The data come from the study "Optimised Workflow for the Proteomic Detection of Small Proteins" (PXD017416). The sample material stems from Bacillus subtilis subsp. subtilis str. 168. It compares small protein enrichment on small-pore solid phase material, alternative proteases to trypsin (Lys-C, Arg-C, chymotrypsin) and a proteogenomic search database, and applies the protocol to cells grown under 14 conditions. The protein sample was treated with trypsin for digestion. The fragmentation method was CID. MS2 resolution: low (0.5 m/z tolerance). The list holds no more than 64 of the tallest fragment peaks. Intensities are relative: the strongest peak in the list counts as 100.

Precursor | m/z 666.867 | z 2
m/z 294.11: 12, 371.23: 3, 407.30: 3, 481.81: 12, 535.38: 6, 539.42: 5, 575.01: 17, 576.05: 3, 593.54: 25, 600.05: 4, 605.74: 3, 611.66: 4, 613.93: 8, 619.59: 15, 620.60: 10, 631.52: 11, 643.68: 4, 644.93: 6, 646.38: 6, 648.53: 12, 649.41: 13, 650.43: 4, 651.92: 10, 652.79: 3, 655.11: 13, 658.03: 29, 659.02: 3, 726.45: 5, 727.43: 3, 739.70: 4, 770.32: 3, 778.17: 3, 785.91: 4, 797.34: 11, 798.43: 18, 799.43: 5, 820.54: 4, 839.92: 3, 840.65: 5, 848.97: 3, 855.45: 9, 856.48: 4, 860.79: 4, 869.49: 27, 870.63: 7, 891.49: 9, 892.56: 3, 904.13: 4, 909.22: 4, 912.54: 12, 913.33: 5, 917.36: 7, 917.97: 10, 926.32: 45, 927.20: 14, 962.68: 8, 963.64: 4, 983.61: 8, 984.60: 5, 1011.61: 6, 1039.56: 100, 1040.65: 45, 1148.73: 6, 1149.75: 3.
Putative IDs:
- ALADAAREAGLKF	almost certain
Formula: C59H97N17O18
Monoisotopic mass: 1331.7197 Da
Bonds covered: 10 of 12
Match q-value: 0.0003
From protein: Large ribosomal subunit protein uL18 (rplR, P46899)
Residues whose order the peaks leave open: R7-E8, K12-F13
Marked peaks:
1039.56 → b11
926.32 → b10
1040.65 → b11 13C
658.03 → prec-H2O++
869.49 → b9
798.43 → b8
575.01 → y11++
927.20 → b10 13C
481.81 → y9++
294.11 → y2
631.52 → y12++
891.49 → y8
962.68 → y9
870.63 → b9 13C
646.38 → y6-H2O
535.38 → y5
1148.73 → y11
539.42 → y10++
799.43 → b8 13C
963.64 → y9 13C
820.54 → y7
371.23 → b4
407.30 → y3
892.56 → y8 13C